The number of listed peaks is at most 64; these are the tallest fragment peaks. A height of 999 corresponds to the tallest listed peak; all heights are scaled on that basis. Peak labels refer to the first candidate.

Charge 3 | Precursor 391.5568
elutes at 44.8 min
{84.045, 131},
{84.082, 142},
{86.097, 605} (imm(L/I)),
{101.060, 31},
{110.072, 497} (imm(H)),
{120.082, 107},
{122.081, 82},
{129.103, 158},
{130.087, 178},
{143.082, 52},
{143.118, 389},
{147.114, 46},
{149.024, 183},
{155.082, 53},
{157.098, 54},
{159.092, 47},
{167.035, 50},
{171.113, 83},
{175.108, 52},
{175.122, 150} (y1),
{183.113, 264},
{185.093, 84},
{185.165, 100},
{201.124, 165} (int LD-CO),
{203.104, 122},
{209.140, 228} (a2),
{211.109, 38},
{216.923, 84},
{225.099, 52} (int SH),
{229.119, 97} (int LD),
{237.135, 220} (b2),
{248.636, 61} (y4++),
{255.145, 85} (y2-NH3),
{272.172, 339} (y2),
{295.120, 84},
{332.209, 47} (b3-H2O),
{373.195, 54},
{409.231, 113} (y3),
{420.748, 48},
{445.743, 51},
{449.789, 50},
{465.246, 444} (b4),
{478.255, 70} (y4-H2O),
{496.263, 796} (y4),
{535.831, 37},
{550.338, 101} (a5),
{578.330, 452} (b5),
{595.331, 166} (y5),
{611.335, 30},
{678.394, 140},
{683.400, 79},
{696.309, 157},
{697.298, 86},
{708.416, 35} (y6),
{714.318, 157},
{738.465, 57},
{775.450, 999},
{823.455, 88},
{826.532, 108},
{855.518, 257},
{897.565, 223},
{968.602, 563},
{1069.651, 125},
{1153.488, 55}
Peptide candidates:
* HVLDLVSHPR: 0.99
PTMs: none | Molecular formula: C52H85N17O14 | Calculated mass: 1171.6462 Da | Share of listed intensity explained: 44% | Precursor neutral mass: 1171.649 Da | Residues the ladder does not order: H1-V2, L3-D4

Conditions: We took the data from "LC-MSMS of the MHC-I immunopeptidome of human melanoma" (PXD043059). The sample originates from Homo sapiens. The sample: extract: MHC class I immunoprecipitated peptides. Was there a digestion step? No, the peptides were measured without protease treatment. Mass spectrometer used: orbitrap.